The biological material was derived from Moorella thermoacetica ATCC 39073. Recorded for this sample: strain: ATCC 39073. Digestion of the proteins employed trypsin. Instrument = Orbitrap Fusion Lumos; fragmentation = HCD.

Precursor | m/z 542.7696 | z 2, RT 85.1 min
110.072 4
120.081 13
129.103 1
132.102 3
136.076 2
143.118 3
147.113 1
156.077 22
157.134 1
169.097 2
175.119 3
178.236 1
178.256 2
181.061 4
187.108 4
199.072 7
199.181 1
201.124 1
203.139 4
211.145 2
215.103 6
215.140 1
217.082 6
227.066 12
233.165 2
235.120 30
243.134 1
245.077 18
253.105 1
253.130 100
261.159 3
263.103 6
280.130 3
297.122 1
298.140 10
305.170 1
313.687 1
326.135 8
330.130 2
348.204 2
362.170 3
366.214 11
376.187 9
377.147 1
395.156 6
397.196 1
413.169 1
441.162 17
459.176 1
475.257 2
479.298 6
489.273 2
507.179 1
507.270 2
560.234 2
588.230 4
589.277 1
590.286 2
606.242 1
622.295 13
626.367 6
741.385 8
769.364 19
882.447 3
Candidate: EDVDFLIPH
Est. probability: 0.99
Also possible: -
PTMs: none
Molecular formula: C50H73N11O16
Monoisotopic mass: 1083.5237 Da
Matched intensity: 72%
Cleavages seen: 6 of 8
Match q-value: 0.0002
Peptide ends: one end was not made by the enzyme
Order taken from the database: E1-D2, V3-D4
Peak annotations:
y2 253.130
y2-H2O 235.120
y1 156.077
b2 245.077
b4-H2O 441.162
imm(F) 120.081
b2-H2O 227.066
y3 366.214
int DFL 376.187
b3-H2O 326.135
y5 626.367
int DV 215.103
y4 479.298
int DF 263.103
a2 217.082
imm(H) 110.072
b5-H2O 588.230
int DV-CO 187.108
int FL 261.159
int VDF 362.170
int VDFL 475.257
int DVD 330.130
int FL-CO 233.165
int IP 211.145
y3-H2O 348.204
int DFLI 489.273
b4 459.176
b5 606.242
y5^2 313.687